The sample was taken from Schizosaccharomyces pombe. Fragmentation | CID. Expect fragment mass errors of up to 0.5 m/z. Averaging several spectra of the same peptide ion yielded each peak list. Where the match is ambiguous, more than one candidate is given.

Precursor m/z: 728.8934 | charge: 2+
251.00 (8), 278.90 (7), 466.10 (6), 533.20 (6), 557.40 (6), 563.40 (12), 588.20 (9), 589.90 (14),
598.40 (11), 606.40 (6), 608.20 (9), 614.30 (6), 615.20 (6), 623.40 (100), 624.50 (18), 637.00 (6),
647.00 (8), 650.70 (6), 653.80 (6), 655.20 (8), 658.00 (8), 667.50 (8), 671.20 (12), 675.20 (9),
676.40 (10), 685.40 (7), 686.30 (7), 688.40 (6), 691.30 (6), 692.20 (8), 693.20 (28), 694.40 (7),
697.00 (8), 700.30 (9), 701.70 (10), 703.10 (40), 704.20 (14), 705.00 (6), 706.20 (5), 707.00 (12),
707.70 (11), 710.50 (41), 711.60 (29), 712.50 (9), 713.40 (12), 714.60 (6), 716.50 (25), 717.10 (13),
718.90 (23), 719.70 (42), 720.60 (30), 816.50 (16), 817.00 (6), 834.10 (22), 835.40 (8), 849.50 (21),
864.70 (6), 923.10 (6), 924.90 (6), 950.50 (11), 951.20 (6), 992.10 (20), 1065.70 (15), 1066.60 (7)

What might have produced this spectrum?
DYIDTIIPLHTR [confident]

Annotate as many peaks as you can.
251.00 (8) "a2", 278.90 (7) "b2", 466.10 (6) "unassigned", 533.20 (6) "y9^2", 557.40 (6) "unassigned", 563.40 (12) "unassigned", 588.20 (9) "unassigned", 589.90 (14) "y10^2",
598.40 (11) "unassigned", 606.40 (6) "y5-NH3", 608.20 (9) "b5", 614.30 (6) "unassigned", 615.20 (6) "unassigned", 623.40 (100) "y5", 624.50 (18) "y5 13C", 637.00 (6) "unassigned",
647.00 (8) "unassigned", 650.70 (6) "unassigned", 653.80 (6) "unassigned", 655.20 (8) "unassigned", 658.00 (8) "unassigned", 667.50 (8) "unassigned", 671.20 (12) "unassigned", 675.20 (9) "unassigned",
676.40 (10) "unassigned", 685.40 (7) "unassigned", 686.30 (7) "unassigned", 688.40 (6) "unassigned", 691.30 (6) "unassigned", 692.20 (8) "unassigned", 693.20 (28) "unassigned", 694.40 (7) "unassigned",
697.00 (8) "unassigned", 700.30 (9) "unassigned", 701.70 (10) "unassigned", 703.10 (40) "unassigned", 704.20 (14) "unassigned", 705.00 (6) "unassigned", 706.20 (5) "unassigned", 707.00 (12) "unassigned",
707.70 (11) "unassigned", 710.50 (41) "unassigned", 711.60 (29) "unassigned", 712.50 (9) "unassigned", 713.40 (12) "unassigned", 714.60 (6) "unassigned", 716.50 (25) "unassigned", 717.10 (13) "unassigned",
718.90 (23) "unassigned", 719.70 (42) "parent-H2O^2", 720.60 (30) "unassigned", 816.50 (16) "b7-H2O", 817.00 (6) "unassigned", 834.10 (22) "unassigned", 835.40 (8) "unassigned", 849.50 (21) "y7",
864.70 (6) "unassigned", 923.10 (6) "unassigned", 924.90 (6) "unassigned", 950.50 (11) "y8", 951.20 (6) "unassigned", 992.10 (20) "unassigned", 1065.70 (15) "y9", 1066.60 (7) "y9 13C"